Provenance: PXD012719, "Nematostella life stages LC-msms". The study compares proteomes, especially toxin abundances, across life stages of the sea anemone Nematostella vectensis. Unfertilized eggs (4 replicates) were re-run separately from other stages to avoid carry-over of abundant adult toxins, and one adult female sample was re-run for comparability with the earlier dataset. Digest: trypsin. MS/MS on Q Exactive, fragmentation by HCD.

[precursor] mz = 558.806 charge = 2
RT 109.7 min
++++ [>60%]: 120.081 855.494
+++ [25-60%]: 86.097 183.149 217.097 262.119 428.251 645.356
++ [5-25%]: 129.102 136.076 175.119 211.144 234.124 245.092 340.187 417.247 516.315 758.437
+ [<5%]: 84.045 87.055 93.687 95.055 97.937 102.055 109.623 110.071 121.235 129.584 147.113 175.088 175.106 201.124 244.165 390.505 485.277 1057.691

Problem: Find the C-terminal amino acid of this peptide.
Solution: R, arginine.

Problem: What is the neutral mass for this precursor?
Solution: Using (m/z − 1.00728) × 2, the mass is 1115.597 Da.

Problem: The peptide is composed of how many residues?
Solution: 9 residues in total.

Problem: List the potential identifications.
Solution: FNPLEVLER
Posterior probability: 99%
Other possibilities: none in contention

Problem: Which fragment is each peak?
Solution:
- 120.081: immonium F
- 855.494: y7
- 428.251: y7^2
- 645.356: y5
- 86.097: immonium L/I
- 183.149: int. PL-28
- 262.119: b2
- 175.119: y1
- 245.092: b2-17
- 758.437: y6
- 516.315: y4
- 211.144: int. PL
- 234.124: a2
- 340.187: int. PLE
- 417.247: y3
- 84.045: immonium E-18
- 102.055: immonium E
- 485.277: y8^2
- 87.055: immonium N

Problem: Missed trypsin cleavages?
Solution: None present.